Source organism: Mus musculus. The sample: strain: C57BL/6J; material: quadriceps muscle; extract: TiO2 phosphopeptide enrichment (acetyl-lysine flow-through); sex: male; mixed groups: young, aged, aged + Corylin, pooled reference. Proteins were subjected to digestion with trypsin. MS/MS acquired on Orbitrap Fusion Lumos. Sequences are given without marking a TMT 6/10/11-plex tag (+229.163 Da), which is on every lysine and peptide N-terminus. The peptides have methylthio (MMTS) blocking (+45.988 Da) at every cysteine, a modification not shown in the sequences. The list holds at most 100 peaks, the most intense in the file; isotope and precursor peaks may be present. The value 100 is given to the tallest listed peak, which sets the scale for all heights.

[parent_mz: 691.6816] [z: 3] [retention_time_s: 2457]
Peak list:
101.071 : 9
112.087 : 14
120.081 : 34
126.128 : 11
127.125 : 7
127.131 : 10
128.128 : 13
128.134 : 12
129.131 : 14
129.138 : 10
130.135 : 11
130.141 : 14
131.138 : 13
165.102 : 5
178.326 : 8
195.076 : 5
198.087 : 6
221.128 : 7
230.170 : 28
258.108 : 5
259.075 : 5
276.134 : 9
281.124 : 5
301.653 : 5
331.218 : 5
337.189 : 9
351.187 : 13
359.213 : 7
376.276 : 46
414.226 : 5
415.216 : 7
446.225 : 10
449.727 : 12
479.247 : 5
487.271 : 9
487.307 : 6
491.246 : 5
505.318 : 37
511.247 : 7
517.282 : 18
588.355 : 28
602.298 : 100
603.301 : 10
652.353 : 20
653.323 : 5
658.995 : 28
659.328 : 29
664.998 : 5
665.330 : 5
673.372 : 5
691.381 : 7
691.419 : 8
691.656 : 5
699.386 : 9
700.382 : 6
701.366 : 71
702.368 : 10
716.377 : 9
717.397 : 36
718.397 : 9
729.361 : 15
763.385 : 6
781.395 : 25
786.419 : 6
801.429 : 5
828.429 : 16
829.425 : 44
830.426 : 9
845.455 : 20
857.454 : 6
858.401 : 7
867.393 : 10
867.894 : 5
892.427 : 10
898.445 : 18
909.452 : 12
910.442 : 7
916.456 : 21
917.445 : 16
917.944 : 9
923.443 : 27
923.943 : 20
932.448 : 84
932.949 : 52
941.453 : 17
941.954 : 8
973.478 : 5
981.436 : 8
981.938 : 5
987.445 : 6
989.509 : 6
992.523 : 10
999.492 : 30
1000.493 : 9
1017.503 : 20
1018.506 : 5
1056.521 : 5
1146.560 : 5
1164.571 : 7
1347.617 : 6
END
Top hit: EQDVQSTFQEM(ox)EK, 99%
Modified residues: oxidation on M11
Elemental formula: C82[13C]8H143N19[15N]2O32S
Monoisotopic mass: 2072.0138 Da
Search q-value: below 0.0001
Neutral mass: 2072.023 Da
Peak labels: Imm-Q at 101.071, Imm-F at 120.081, reporter ion at 126.128, reporter ion at 127.125, reporter ion at 127.131, reporter ion at 128.128, reporter ion at 128.134, reporter ion at 129.131, reporter ion at 129.138, reporter ion at 130.135, reporter ion at 130.141, reporter ion at 131.138, tag ion at 230.170, QE internal at 258.108, FQ internal at 276.134, a1 at 331.218, b1 at 359.213, y1 at 376.276, y5-H2O(2+) at 446.225, b2 at 487.271, y2-H2O at 487.307, y10(3+) at 491.246, y2 at 505.318, y3-CH4SO at 588.355, b3 at 602.298, b3 13C at 603.301, y3 at 652.353, a4 at 673.372, b4 at 701.366, b4 13C at 702.368, y4-CH4SO at 717.397, y4-CH4SO 13C at 718.397, y4-H2O at 763.385, y4 at 781.395, a5 at 801.429, b5 at 829.425, b5 13C at 830.426, y5-CH4SO at 845.455, y5-NH3 at 892.427, b6-H2O at 898.445, y5 at 909.452, b6 at 916.456, a7 at 989.509, y6-CH4SO at 992.523, b7-H2O at 999.492, b7-H2O 13C at 1000.493, b7 at 1017.503, b7 13C at 1018.506, y6 at 1056.521, b8-H2O at 1146.560, b8 at 1164.571